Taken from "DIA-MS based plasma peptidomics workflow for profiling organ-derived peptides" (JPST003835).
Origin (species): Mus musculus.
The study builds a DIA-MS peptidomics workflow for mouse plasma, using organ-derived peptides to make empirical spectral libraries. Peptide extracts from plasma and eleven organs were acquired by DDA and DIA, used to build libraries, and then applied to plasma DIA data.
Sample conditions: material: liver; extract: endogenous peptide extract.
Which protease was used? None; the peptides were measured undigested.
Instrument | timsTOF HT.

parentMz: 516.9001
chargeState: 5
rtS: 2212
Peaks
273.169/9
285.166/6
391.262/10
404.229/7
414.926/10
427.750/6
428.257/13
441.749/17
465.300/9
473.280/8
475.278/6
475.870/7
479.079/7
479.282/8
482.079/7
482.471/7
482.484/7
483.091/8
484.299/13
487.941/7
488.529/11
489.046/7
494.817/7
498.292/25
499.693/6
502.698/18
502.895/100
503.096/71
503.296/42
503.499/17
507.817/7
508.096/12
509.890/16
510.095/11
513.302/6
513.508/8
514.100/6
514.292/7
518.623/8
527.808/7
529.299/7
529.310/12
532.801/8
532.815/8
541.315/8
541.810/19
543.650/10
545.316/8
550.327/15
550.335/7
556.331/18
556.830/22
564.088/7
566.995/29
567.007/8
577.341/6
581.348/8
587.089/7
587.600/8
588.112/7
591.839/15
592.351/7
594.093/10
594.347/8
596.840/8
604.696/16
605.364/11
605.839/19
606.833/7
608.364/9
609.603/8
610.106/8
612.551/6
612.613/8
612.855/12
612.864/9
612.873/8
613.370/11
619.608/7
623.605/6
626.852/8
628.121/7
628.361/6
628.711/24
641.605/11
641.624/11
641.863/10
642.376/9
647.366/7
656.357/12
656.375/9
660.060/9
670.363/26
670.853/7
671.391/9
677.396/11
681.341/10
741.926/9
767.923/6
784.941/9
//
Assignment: GARREQALLSQELWRRLLGRTA, 0.90
Elemental formula: C111H190N40O31
Calculated monoisotopic mass: 2579.4521 Da
Precursor error: +4.7 ppm
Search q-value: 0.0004
Precursor neutral mass: 2579.464 Da
Residues whose order the peaks leave open: G1-R3, R4-Q6, L13-L18, G19-A22
Identified fragments: 285.166 is b3, 404.229 is y4, 441.749 is b8++, 498.292 is b9++, 513.302 is parent-H2O^5, 513.508 is parent-H2O^5 M+1, 529.299 is y13+++, 532.801 is b10-H2O++, 541.810 is b10++, 556.331 is y9-NH3++, 556.830 is y9-NH3++ M+1, 566.995 is y14+++, 596.840 is b11-H2O++, 604.696 is y15+++, 605.839 is b11++, 612.873 is y10-NH3++, 613.370 is y6-NH3, 628.361 is y16+++, 670.363 is b12++, 677.396 is y11-NH3++, 681.341 is b6-NH3, 784.941 is y13-NH3++